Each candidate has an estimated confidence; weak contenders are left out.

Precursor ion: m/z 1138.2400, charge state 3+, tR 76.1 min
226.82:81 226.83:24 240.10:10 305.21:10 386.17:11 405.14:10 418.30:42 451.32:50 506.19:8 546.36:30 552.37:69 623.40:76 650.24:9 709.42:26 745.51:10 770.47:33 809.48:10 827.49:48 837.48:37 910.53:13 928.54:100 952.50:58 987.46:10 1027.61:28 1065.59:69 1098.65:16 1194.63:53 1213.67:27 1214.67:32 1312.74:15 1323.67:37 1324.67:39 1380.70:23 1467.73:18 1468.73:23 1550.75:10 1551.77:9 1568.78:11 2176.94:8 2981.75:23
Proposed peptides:
1) (tmtpro)-IQYQDIEEGSTM(ox)QEQVDAVTGFATK(tmtpro) (prob. 0.99)
Modified residues: a TMTpro tag on the N-terminus, oxidation on M12 and a TMTpro tag on K25; Calculated mass: 3411.7001 Da; Matched intensity: 85%; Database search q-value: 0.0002; Protein match: DNA-directed RNA polymerase subunit beta' (rpoC, Q6MJ10); Residues: 1021-1045; Protein's organism: Bdellovibrio bacteriovorus
Fragment assignments:
mz,ion
305.21,whole tag
386.17,internal QEQ
405.14,internal M(ox)QE
418.30,b1
451.32,y1
506.19,internal TM(ox)QE
546.36,b2
552.37,y2
623.40,y3
709.42,b3
770.47,y4
809.48,y5-H2O
827.49,y5
837.48,b4
910.53,y6-H2O
928.54,y6
952.50,b5
1027.61,y7
1065.59,b6
1098.65,y8
1194.63,b7
1213.67,y9
1214.67,y9+i
1312.74,y10
1323.67,b8
1324.67,b8+i
1380.70,b9
1467.73,b10
1468.73,b10+i
1550.75,b11-H2O
1568.78,b11

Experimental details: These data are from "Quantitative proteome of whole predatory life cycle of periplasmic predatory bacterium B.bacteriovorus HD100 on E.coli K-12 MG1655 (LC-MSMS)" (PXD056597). This one is from Bdellovibrio bacteriovorus HD100. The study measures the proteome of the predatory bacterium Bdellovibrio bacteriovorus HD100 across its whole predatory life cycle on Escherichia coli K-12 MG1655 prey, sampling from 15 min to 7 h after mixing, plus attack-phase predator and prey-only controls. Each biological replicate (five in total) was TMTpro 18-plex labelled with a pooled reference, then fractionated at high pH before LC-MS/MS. Proteolysis was carried out with trypsin. Instrument for these spectra: Orbitrap Fusion Lumos.